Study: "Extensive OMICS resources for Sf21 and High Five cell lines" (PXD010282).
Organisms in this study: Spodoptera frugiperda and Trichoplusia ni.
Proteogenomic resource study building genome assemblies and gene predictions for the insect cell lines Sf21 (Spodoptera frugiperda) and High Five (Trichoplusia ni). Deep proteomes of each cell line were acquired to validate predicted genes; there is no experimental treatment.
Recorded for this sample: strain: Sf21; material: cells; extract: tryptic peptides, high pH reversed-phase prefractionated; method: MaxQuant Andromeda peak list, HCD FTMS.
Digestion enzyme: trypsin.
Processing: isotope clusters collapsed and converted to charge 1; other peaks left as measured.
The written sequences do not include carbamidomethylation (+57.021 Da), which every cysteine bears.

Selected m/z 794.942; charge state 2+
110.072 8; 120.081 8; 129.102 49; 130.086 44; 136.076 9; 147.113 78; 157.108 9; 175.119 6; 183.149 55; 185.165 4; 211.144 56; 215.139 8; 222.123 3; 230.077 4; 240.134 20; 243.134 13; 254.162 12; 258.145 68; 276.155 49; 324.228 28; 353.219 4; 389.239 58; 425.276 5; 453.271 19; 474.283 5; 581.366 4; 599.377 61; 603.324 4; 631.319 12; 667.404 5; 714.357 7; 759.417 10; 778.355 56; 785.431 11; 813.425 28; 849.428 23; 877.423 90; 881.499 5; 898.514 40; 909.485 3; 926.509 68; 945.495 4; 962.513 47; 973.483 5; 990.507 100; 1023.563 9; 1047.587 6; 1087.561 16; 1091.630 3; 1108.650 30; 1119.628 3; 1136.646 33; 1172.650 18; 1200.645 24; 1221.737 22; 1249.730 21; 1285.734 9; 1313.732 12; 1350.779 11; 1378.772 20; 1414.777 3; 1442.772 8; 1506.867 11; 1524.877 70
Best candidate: RPTFEM[+15.9949]VIPILEK
Est. probability: 0.99
Modifications: oxidation on M6; Molecular formula: C73H121N17O20S; Monoisotopic mass: 1587.8695 Da; Explained intensity: 80%; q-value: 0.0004
Explained peaks: imm. F 120.081; y1-H2O 129.102; y1-NH3 130.086; y1 147.113; int. IP-CO 183.149; int. IP 211.144; int. LE-CO 215.139; int. LE 243.134; b2 254.162; y2-H2O 258.145; y2 276.155; int. IPI 324.228; y3 389.239; int. PILE 453.271; y5-H2O 581.366; y5 599.377; a5 603.324; b5 631.319; b6-CH4SO 714.357; b6 778.355; b7-CH4SO 813.425; a7 849.428; b7 877.423; b8-CH4SO 926.509; a8 962.513; b8-NH3 973.483; b8 990.507; b9-CH4SO 1023.563; b9 1087.561; b10-CH4SO 1136.646; a10 1172.650; b10 1200.645; b11-CH4SO 1249.730; a11 1285.734; b11 1313.732; b12-CH4SO 1378.772; y12-H2O 1414.777; b12 1442.772